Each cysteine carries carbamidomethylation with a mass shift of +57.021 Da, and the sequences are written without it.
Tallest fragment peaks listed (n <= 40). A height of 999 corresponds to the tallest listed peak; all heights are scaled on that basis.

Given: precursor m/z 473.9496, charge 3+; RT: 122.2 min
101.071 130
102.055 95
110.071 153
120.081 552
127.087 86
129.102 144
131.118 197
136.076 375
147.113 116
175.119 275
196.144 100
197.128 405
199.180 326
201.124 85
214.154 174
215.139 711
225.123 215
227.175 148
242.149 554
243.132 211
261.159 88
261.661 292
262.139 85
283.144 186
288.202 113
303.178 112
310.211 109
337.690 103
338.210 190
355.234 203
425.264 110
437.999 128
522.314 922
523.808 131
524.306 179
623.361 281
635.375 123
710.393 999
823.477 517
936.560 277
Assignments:
- y1 +R, 175.119
- y2 +L, 288.202
- y3 +H, 425.264
- y4 +P, 522.314
- y4^2, 261.661
- y5 +T, 623.361
- y6 +S, 710.393
- y7 +L, 823.477
- y8 +L, 936.560
- b2 +EL, 243.132
- y5-H2O^2, 303.178
- y9-H2O^2, 523.808
- y9-NH3^2, 524.306
- b2-H2O, 225.123
- b3-H2O, 338.210
- a1, 102.055
- a2, 215.139
- int LL-CO, 199.180
- int LS, 201.124
- int LQ-CO, 214.154
- int LL, 227.175
- int LQ, 242.149
- int LLQ, 355.234
- immonium Q, 101.071
- immonium H, 110.071
Sequence: ELLQLLSTPHLR
ID confidence: very high, 99%
Mods: none
Error: +1.7 ppm
Intensity explained: 73%
Cleavages seen: 9 of 11
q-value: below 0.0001

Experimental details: The sample analysed here came from Mus musculus. The sample: genotype: wild type. enzyme=trypsin. MS/MS on Q Exactive Plus, fragmentation by HCD.